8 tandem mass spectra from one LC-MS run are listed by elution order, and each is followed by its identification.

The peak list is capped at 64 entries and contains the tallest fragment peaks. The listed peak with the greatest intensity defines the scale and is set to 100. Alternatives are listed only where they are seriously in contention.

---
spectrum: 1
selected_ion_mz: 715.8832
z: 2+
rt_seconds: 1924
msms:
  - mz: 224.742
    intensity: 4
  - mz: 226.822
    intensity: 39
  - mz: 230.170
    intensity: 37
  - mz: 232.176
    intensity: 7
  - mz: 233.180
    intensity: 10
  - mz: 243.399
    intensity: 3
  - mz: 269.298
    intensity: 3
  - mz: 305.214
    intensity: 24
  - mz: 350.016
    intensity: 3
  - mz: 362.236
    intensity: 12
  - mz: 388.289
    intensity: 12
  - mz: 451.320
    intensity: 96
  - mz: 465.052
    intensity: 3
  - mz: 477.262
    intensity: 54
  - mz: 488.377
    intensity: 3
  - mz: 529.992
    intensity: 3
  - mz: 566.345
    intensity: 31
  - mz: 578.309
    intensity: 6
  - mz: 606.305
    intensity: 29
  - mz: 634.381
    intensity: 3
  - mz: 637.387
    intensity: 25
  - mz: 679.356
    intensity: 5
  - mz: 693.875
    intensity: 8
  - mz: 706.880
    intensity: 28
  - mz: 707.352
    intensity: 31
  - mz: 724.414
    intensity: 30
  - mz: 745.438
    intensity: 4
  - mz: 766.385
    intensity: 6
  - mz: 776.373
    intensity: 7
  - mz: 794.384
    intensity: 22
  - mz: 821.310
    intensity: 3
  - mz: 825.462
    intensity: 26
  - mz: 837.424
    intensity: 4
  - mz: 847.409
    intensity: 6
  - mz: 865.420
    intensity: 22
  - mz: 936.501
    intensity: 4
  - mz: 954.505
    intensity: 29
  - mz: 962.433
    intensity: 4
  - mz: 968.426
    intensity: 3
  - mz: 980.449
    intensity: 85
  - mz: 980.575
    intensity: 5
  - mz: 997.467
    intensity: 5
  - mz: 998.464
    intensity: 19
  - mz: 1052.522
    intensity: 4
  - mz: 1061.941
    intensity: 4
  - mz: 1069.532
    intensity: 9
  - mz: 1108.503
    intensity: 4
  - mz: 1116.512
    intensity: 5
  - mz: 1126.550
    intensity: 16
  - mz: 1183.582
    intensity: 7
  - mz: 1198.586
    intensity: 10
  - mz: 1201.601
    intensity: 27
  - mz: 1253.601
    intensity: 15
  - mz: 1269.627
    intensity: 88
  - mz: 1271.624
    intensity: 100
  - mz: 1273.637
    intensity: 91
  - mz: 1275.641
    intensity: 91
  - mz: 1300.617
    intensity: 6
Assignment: [TMTpro]-GDETSADK[TMTpro]
Est. probability: 0.99
Molecular formula: C47[13C]14H101N11[15N]4O23
Share of listed intensity explained: 48%
Bonds covered: 7 of 7
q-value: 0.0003
Assignments:
- y1, 451.320
- y2, 566.345
- y3, 637.387
- y4, 724.414
- y5, 825.462
- y6, 954.505
- y7, 1069.532
- b1, 362.236
- b2, 477.262
- b3, 606.305
- b4, 707.352
- b5, 794.384
- b6, 865.420
- b7, 980.449
- y6-H2O, 936.501
- b5-H2O, 776.373
- b6-H2O, 847.409
- b7-H2O, 962.433
- a3, 578.309
- a4, 679.356
- a5, 766.385
- a6, 837.424
- p-H2O^2, 706.880
- tag ion, 305.214

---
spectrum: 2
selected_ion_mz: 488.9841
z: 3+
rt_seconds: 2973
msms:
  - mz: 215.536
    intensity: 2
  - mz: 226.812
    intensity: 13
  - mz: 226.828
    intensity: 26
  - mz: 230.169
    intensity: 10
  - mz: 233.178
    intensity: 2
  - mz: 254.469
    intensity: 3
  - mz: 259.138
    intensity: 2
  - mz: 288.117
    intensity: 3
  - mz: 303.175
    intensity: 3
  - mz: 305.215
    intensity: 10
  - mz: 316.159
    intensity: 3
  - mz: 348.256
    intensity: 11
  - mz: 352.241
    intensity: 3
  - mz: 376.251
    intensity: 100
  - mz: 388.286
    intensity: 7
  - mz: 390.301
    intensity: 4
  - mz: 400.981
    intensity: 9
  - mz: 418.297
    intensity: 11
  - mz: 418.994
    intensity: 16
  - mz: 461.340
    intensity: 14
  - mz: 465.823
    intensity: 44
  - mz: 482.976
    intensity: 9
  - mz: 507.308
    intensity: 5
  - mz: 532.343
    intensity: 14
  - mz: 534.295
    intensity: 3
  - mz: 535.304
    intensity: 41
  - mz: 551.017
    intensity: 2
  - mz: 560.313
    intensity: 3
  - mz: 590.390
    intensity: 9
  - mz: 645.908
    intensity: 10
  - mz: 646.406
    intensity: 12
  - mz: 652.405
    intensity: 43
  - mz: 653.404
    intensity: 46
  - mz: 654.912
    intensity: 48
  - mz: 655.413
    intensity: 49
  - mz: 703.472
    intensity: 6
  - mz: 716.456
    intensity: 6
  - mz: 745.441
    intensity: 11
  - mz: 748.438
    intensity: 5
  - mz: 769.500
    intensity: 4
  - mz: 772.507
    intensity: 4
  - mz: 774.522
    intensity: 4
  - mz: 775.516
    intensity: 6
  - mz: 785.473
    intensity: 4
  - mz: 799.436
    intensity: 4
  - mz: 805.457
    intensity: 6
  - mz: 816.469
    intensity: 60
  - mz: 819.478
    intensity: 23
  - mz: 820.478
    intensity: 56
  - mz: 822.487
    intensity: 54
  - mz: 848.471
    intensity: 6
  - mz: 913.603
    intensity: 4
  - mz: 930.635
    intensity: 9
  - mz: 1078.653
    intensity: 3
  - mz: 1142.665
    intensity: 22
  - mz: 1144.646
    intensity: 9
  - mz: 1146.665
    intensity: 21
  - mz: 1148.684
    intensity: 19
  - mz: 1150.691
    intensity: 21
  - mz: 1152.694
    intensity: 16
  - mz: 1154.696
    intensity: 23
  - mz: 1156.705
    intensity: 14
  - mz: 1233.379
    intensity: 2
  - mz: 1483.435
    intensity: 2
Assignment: [TMTpro]-TEPLLK[TMTpro]R
Est. probability: 0.85
Molecular formula: C54[13C]14H119N13[15N]4O17
Share of listed intensity explained: 14%
Bonds covered: 2 of 6
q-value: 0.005
Assignments:
- y5, 930.635
- y5^2, 465.823
- b2, 535.304
- b4, 745.441
- y2-NH3, 590.390
- y3-NH3, 703.472
- y3-NH3^2, 352.241
- a2, 507.308
- p-H2O^3, 482.976
- tag ion, 305.215

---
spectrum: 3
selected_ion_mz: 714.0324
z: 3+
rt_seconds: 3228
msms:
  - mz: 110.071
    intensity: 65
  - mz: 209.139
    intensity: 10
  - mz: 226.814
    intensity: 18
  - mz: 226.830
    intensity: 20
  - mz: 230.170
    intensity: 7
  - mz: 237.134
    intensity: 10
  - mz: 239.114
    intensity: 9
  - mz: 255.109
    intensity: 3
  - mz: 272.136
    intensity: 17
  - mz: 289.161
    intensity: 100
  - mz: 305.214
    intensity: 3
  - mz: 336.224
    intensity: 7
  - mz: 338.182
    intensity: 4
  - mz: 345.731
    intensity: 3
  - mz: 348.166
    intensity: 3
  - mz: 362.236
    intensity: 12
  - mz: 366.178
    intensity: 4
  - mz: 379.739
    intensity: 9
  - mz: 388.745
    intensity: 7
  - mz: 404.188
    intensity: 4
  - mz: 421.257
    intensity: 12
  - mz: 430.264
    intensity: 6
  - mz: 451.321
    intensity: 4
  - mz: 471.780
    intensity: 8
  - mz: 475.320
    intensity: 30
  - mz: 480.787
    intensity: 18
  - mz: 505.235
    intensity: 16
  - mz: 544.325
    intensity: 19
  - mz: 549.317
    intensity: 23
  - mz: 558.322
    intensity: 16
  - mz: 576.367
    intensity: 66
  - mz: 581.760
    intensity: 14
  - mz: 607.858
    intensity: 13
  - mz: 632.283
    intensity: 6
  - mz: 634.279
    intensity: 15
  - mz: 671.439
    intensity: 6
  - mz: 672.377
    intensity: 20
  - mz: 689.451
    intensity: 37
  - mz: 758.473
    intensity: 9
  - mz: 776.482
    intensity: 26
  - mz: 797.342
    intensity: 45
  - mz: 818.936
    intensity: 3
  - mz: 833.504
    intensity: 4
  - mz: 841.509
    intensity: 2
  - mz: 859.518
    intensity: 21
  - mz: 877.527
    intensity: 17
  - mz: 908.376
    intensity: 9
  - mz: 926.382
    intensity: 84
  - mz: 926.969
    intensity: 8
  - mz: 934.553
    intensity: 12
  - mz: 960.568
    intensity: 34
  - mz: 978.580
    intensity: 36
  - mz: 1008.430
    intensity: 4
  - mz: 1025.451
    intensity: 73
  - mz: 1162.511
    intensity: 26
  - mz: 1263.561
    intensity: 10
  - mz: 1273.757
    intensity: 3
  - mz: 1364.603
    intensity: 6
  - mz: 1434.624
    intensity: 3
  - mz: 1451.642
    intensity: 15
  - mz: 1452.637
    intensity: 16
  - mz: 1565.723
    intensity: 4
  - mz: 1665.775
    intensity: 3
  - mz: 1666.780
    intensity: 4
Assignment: [TMTpro]-GITISTTHVEYETDNR
Est. probability: 0.99
Molecular formula: C85[13C]7H147N23[15N]2O33
Share of listed intensity explained: 84%
Bonds covered: 14 of 15
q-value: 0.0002
Assignments:
- y2, 289.161
- y3, 404.188
- y4, 505.235
- y5, 634.279
- y6, 797.342
- y7, 926.382
- y8, 1025.451
- y9, 1162.511
- y9^2, 581.760
- y10, 1263.561
- y10^2, 632.283
- y11, 1364.603
- y12, 1451.642
- y14, 1665.775
- b1, 362.236
- b2, 475.320
- b3, 576.367
- b4, 689.451
- b5, 776.482
- b6, 877.527
- b7, 978.580
- b8^2, 558.322
- b9^2, 607.858
- b10^2, 672.377
- y2-NH3, 272.136
- y7-H2O, 908.376
- y8-NH3, 1008.430
- y12-NH3, 1434.624
- b4-H2O, 671.439
- b5-H2O, 758.473
- b6-H2O, 859.518
- b7-H2O, 960.568
- b8-H2O^2, 549.317
- int(HV-CO), 209.139
- int(HV), 237.134
- int(TH), 239.114
- int(THV), 338.182
- int(HVE-H2O), 348.166
- int(HVE), 366.178
- imm H, 110.071
- tag ion, 305.214
- y12 isotope, 1452.637
- y14 isotope, 1666.780

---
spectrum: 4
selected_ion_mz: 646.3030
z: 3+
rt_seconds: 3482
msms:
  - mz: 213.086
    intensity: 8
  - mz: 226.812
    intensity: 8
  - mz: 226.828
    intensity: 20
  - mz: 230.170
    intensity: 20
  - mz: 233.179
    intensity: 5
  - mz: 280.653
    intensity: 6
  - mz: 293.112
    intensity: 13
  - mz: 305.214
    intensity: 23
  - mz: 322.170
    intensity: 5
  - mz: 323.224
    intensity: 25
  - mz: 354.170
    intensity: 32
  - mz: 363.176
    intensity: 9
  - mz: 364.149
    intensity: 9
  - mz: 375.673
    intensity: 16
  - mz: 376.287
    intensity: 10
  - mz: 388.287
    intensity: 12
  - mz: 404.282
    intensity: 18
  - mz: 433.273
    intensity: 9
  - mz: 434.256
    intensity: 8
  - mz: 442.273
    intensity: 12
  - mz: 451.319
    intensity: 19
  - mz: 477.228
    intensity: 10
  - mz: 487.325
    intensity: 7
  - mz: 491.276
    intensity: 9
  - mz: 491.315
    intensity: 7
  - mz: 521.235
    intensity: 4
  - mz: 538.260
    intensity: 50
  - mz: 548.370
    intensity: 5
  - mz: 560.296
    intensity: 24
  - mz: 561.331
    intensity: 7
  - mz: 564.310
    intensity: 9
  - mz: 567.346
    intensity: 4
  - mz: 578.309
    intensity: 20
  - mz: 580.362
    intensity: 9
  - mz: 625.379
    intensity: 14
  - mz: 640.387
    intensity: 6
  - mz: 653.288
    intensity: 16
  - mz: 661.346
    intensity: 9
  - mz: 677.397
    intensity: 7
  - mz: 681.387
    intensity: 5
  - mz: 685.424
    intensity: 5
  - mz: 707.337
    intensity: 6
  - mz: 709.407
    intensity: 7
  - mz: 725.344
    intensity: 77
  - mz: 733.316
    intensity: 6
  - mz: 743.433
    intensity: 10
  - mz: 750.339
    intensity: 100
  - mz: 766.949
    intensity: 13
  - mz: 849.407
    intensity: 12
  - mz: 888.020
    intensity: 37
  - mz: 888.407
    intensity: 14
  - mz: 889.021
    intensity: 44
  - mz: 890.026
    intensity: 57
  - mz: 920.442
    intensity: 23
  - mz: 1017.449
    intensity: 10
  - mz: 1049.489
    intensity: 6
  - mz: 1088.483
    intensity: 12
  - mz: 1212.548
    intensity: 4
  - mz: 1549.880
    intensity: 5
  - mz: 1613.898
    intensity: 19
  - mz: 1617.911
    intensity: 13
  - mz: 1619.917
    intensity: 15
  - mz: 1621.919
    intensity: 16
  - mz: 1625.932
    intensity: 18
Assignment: [TMTpro]-EGSM[Oxidation]YEAVPDFSER
Est. probability: 0.99
Molecular formula: C77[13C]7H126N18[15N]2O30S
Share of listed intensity explained: 46%
Bonds covered: 10 of 13
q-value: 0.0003
Assignments:
- y4, 538.260
- y5, 653.288
- y6, 750.339
- y6^2, 375.673
- y7, 849.407
- y8, 920.442
- y9, 1049.489
- y10, 1212.548
- b1, 434.256
- b2, 491.276
- b3, 578.309
- b4, 725.344
- b5, 888.407
- b6, 1017.449
- b7, 1088.483
- y4-NH3, 521.235
- y6-NH3, 733.316
- b3-H2O, 560.296
- b4-CH4SO, 661.346
- b4-H2O, 707.337
- int(PD), 213.086
- int(YE), 293.112
- int(YEA), 364.149
- tag ion, 305.214

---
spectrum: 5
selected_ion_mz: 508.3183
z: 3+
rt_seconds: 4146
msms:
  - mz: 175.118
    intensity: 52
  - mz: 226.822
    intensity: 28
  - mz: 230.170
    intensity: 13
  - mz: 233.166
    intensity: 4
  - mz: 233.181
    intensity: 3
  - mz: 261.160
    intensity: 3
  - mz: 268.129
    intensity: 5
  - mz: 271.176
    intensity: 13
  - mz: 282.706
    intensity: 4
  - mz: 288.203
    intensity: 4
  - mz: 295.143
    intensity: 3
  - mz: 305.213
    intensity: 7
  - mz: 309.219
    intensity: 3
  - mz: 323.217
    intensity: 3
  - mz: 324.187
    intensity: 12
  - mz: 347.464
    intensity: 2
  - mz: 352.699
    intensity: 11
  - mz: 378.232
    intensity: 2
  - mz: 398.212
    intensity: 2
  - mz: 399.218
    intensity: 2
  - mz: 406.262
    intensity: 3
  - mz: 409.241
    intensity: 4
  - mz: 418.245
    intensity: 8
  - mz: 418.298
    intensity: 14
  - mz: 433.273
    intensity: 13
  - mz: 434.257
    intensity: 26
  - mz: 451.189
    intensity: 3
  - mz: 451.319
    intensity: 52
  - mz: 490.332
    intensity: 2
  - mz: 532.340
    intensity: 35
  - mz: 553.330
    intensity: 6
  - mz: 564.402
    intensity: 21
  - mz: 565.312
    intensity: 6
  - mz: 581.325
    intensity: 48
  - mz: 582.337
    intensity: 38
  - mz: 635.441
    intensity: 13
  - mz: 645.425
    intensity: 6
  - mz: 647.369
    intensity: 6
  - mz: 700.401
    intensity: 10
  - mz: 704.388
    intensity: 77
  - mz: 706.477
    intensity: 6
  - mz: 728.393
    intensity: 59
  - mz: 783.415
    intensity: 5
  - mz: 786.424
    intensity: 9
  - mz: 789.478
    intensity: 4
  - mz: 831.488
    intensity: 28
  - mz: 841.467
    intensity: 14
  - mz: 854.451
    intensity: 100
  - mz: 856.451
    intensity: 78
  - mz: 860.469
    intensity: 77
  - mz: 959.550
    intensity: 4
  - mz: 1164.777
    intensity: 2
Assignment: [TMTpro]-INDGLAAIK[TMTpro]
Est. probability: 0.99
Molecular formula: C56[13C]14H121N13[15N]4O19
Share of listed intensity explained: 26%
Bonds covered: 8 of 8
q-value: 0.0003
Assignments:
- y1, 451.319
- y2, 564.402
- y2^2, 282.706
- y3, 635.441
- y4, 706.477
- y8^2, 553.330
- b1, 418.298
- b2, 532.340
- b3, 647.369
- b4, 704.388
- b7, 959.550
- tag ion, 305.213

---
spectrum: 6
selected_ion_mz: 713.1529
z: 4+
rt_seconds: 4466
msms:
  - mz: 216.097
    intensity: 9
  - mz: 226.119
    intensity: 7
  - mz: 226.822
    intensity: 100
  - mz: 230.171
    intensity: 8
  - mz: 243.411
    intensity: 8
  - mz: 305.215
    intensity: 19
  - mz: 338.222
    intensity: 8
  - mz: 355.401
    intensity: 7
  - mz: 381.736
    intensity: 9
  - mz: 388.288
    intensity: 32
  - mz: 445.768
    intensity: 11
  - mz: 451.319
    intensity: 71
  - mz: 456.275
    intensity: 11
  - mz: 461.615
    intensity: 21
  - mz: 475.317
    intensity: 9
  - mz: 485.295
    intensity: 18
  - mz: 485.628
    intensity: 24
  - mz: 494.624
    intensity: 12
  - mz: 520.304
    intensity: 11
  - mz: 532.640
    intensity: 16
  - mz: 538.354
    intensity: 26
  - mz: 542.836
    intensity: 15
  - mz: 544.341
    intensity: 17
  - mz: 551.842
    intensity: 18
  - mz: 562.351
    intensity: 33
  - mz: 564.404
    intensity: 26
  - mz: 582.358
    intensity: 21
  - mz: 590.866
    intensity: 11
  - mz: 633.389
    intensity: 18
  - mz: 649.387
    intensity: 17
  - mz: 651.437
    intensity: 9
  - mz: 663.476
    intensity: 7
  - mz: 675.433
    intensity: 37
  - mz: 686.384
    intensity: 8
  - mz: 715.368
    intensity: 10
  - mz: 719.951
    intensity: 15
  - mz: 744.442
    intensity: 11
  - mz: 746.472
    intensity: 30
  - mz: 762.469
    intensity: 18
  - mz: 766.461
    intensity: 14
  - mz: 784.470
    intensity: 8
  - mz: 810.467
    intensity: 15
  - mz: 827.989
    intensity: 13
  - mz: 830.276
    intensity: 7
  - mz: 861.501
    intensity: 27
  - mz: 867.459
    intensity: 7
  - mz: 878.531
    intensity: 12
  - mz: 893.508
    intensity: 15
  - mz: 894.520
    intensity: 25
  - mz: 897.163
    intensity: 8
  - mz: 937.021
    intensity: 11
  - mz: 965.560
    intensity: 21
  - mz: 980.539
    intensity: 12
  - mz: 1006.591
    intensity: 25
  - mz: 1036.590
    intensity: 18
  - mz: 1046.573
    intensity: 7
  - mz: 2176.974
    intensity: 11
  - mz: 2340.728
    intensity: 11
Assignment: [TMTpro]-VASLSQSSMSEK[TMTpro]PVDLMK[TMTpro]
Est. probability: 0.99
Molecular formula: C105[13C]21H216N24[15N]6O38S2
Share of listed intensity explained: 35%
Bonds covered: 14 of 17
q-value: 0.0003
Assignments:
- y1, 451.319
- y2, 582.358
- y4, 810.467
- y6, 1006.591
- y7^2, 719.951
- y8^2, 784.470
- y9^2, 827.989
- y10^2, 893.508
- y11^2, 937.021
- y12^2, 980.539
- b2, 475.317
- b3, 562.351
- b4, 675.433
- b5, 762.469
- b3-H2O, 544.341
- b8-H2O, 1046.573
- int(SEK[TMTpro]), 649.387
- tag ion, 305.215

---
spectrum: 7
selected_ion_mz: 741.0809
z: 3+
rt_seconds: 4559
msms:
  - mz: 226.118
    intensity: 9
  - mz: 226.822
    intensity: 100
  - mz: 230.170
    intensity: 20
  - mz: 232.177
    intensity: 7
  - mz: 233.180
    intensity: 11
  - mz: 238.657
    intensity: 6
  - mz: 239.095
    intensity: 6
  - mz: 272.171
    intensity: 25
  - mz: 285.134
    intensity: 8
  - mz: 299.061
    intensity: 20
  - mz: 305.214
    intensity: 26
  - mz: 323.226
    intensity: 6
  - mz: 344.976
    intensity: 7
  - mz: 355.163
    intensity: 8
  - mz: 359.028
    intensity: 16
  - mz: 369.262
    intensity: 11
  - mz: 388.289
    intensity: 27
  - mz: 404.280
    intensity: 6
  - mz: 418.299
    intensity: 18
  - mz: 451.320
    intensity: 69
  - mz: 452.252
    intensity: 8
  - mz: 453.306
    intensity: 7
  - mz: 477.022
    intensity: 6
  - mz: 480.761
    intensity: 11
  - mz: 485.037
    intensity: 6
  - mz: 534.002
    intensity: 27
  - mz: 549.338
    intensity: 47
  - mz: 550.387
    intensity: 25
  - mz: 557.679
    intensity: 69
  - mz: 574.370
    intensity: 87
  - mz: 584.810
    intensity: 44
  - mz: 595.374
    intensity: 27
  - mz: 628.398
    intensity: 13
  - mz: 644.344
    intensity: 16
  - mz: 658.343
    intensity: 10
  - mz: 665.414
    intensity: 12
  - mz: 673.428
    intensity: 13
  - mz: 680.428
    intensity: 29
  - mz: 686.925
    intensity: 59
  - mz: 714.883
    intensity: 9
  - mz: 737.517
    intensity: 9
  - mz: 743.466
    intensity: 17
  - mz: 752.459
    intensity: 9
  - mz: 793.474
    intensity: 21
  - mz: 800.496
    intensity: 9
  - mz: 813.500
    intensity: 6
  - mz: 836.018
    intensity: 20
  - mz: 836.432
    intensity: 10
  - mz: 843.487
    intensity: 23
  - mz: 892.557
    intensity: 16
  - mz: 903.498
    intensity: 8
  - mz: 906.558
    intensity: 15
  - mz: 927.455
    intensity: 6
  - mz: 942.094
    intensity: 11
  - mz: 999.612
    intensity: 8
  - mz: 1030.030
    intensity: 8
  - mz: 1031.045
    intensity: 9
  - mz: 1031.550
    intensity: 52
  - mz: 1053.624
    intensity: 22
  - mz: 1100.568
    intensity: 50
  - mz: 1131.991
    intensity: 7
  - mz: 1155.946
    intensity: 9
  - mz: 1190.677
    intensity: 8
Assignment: [TMTpro]-LMPQEGAHFLQDVK[TMTpro]
Est. probability: 0.99
Molecular formula: C88[13C]14H163N21[15N]4O27S
Share of listed intensity explained: 31%
Bonds covered: 10 of 13
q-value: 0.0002
Assignments:
- y1, 451.320
- y2, 550.387
- y3, 665.414
- y4, 793.474
- y5, 906.558
- y6, 1053.624
- y7, 1190.677
- b1, 418.299
- b2, 549.338
- b5, 903.498
- b7, 1031.550
- b8^2, 584.810
- b9^2, 658.343
- b10^2, 714.883
- b12^2, 836.432
- int(PQE), 355.163
- tag ion, 305.214

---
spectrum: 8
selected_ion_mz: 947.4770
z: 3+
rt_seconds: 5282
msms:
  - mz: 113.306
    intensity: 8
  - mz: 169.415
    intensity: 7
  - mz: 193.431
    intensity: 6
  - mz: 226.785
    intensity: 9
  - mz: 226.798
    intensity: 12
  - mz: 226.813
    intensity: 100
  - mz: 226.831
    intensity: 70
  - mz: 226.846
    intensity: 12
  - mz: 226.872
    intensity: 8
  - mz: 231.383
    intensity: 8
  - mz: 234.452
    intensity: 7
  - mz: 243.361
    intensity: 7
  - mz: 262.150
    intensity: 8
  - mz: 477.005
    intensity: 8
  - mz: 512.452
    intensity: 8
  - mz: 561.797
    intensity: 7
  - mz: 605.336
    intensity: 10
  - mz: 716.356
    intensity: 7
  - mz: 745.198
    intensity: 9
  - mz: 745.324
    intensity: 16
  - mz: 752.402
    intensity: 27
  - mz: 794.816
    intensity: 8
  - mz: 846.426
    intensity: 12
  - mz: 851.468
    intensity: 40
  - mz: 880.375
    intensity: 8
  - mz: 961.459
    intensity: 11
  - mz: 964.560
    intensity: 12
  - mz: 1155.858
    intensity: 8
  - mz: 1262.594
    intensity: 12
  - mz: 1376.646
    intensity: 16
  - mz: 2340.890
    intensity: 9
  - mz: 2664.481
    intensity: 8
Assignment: [TMTpro]-NWFVLTDGQVNGPFDVQEVESR
Est. probability: 0.90
Molecular formula: C121[13C]7H191N31[15N]2O40
Share of listed intensity explained: 30%
Bonds covered: 9 of 21
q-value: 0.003
Assignments:
- y2, 262.150
- y7, 846.426
- y8, 961.459
- y11, 1262.594
- y12, 1376.646
- b2, 605.336
- b3, 752.402
- b4, 851.468
- b5, 964.560

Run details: The sample was taken from Bdellovibrio bacteriovorus HD100. Sample details: strain: HD100 and K-12 MG1655; material: cell pellet; genotype: wild type; medium: Ca/HEPES buffer. enzyme=trypsin. Instrument for these spectra: Orbitrap Fusion Lumos.